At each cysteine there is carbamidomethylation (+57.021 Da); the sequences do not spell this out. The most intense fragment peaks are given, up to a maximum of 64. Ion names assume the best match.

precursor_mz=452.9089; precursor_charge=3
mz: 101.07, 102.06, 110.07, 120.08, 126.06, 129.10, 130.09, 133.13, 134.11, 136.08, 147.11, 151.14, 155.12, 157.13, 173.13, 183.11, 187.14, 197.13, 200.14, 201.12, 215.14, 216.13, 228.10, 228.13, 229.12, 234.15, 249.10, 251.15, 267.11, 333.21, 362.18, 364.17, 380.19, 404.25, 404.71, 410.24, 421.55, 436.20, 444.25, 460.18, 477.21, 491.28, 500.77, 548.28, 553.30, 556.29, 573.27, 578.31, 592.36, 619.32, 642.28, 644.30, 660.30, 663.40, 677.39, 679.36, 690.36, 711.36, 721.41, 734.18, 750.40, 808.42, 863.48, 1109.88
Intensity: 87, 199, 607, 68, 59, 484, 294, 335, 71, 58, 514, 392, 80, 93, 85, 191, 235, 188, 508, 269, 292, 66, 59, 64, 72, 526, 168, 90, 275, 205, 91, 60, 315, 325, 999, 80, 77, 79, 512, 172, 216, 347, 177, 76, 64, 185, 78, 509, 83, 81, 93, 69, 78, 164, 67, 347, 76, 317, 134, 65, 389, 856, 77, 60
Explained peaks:
147.11	y1 +K
234.15	y2 +S
333.21	y3 +V
404.25	y4 +A
491.28	y5 +S
578.31	y6 +S
679.36	y7 +T
750.40	y8 +A
863.48	y9 +I
500.77	y10²⁺ +H
228.13	b2 +NL
129.10	y1-H2O
130.09	y1-NH3
216.13	y2-H2O
556.29	y11-H2O²⁺
477.21	b4-NH3
200.14	a2
362.18	int LEH-H2O
380.19	int LEH
102.06	imm. E
110.07	imm. H
Top hit: NLEHIATSSAVSK
P(correct): 99%
Formula: C57H97N17O21; Calculated mass: 1355.7045 Da; Precursor mass error: +0.3 ppm; Matched intensity: 46%; Protein: Vacuolar protein sorting-associated protein 35 (VPS35, Q96QK1); Position in protein: 384-396; Species: Homo sapiens; Observed mass: 1355.705 Da

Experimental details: Sample origin: Homo sapiens. The sample: strain: HCA2-hTert; material: primary fibroblasts; genotype: wild type; treatment: heavy SILAC labeling (13C6 Arg, 13C6 Lys); time: 4 days of labeling; medium: SILAC MEM with 15% dialyzed FBS; setting: confluent quiescent culture; fraction: 8. Precursors were fragmented using HCD.